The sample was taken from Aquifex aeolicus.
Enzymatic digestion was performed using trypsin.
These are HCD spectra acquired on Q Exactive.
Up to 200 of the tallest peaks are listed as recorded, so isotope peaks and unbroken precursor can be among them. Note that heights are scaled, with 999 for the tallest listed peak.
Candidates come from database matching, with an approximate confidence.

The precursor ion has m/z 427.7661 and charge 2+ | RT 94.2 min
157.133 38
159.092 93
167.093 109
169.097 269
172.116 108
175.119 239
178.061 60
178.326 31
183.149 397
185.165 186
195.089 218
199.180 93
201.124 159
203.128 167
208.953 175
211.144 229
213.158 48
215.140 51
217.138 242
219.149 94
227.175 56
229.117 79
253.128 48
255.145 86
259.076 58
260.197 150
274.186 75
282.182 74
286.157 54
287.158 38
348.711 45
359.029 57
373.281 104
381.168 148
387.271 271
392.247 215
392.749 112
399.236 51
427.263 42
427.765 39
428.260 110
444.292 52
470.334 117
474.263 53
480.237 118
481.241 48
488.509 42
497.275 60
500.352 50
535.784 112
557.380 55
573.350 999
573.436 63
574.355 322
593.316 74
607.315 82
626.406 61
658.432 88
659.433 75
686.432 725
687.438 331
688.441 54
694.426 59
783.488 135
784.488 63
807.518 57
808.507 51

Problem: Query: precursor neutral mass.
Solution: 853.518 Da; that is (m/z − 1.00728) times 2.

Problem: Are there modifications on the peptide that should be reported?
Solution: No, none to report.

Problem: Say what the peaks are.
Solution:
* 175.119 = y1
* 274.186 = y2
* 387.271 = y3
* 573.350 = y4
* 686.432 = y5
* 783.488 = y6
* 392.247 = y6 2+
* 169.097 = b2
* 282.182 = b3
* 427.765 = precursor 2+
* 183.149 = internal PL-CO
* 185.165 = internal IV-CO
* 211.144 = internal PL
* 213.158 = internal IV
* 159.092 = imm W
* 392.749 = y6 2+ M+1
* 574.355 = y4 M+1
* 687.438 = y5 M+1
* 688.441 = y5 M+2
* 784.488 = y6 M+1

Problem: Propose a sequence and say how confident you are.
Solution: APLWIVR (near certain)

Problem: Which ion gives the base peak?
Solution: The peak at m/z 573.350 is assigned to y4, which represents the last 4 residues (WIVR), charge 1+.